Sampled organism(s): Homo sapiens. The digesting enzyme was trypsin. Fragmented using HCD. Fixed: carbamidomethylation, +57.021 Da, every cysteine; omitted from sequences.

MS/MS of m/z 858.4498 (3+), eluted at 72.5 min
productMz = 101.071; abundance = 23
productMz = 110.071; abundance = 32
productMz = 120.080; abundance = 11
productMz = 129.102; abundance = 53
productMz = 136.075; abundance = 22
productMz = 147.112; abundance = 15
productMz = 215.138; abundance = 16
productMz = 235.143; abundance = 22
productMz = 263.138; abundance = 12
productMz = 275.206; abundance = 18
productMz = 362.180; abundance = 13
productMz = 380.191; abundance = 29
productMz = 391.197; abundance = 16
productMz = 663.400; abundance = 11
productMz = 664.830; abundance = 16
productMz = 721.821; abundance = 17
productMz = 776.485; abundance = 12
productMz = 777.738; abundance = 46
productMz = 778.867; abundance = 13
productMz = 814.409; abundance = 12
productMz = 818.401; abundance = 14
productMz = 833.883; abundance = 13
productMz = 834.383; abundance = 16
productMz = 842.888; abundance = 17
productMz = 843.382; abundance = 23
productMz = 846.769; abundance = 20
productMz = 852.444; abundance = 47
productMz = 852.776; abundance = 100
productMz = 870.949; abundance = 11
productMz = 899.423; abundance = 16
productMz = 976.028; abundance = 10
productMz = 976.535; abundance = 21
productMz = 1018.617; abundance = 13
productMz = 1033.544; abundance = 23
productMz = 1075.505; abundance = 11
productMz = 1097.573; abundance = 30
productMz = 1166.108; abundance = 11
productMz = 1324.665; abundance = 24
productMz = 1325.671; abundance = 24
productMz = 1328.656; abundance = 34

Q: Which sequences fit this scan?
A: EIHQDWANREYIEIITSSIKK, probability 99%

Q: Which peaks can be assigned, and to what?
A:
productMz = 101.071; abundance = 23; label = Q immonium
productMz = 110.071; abundance = 32; label = H immonium
productMz = 120.080; abundance = 11; label = ?
productMz = 129.102; abundance = 53; label = y_1-H2O
productMz = 136.075; abundance = 22; label = Y immonium
productMz = 147.112; abundance = 15; label = y_1
productMz = 215.138; abundance = 16; label = a_2
productMz = 235.143; abundance = 22; label = ?
productMz = 263.138; abundance = 12; label = ?
productMz = 275.206; abundance = 18; label = y_2
productMz = 362.180; abundance = 13; label = b_3-H2O
productMz = 380.191; abundance = 29; label = b_3
productMz = 391.197; abundance = 16; label = ?
productMz = 663.400; abundance = 11; label = y_6
productMz = 664.830; abundance = 16; label = ?
productMz = 721.821; abundance = 17; label = b_11^2
productMz = 776.485; abundance = 12; label = y_7
productMz = 777.738; abundance = 46; label = y_19^3
productMz = 778.867; abundance = 13; label = ?
productMz = 814.409; abundance = 12; label = ?
productMz = 818.401; abundance = 14; label = ?
productMz = 833.883; abundance = 13; label = b_13-H2O^2
productMz = 834.383; abundance = 16; label = b_13-H2O^2 M+1
productMz = 842.888; abundance = 17; label = b_13^2
productMz = 843.382; abundance = 23; label = ?
productMz = 846.769; abundance = 20; label = ?
productMz = 852.444; abundance = 47; label = parent-H2O^3
productMz = 852.776; abundance = 100; label = parent-NH3^3
productMz = 870.949; abundance = 11; label = ?
productMz = 899.423; abundance = 16; label = b_14^2
productMz = 976.028; abundance = 10; label = y_16^2
productMz = 976.535; abundance = 21; label = y_16^2 M+1
productMz = 1018.617; abundance = 13; label = y_9
productMz = 1033.544; abundance = 23; label = y_17^2
productMz = 1075.505; abundance = 11; label = ?
productMz = 1097.573; abundance = 30; label = y_18^2
productMz = 1166.108; abundance = 11; label = y_19^2
productMz = 1324.665; abundance = 24; label = ?
productMz = 1325.671; abundance = 24; label = ?
productMz = 1328.656; abundance = 34; label = ?